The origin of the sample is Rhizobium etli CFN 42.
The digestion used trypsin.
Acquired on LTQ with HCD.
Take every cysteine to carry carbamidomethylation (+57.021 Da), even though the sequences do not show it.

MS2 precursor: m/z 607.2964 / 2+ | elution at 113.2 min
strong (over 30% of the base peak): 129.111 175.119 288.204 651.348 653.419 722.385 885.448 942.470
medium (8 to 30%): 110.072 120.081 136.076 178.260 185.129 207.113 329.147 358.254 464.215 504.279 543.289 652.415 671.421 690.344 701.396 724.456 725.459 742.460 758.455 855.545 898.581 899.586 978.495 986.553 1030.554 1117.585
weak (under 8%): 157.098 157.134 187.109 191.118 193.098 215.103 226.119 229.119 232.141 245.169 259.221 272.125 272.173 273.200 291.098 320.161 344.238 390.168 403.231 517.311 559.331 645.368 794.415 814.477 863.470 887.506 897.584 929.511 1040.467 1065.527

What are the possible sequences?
{"GDVGYAFTDLR": "99%"}

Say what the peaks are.
120.081 Imm-F | 136.076 Imm-Y | 157.098 VG internal | 175.119 y1+ | 187.109 DV-CO internal | 215.103 DV internal | 229.119 DL internal | 272.125 b3+ | 288.204 y2+ | 320.161 VGY internal | 329.147 b4+ | 403.231 y3+ | 504.279 y4+ | 651.348 y5+ | 722.385 y6+ | 885.448 y7+ | 942.470 y8+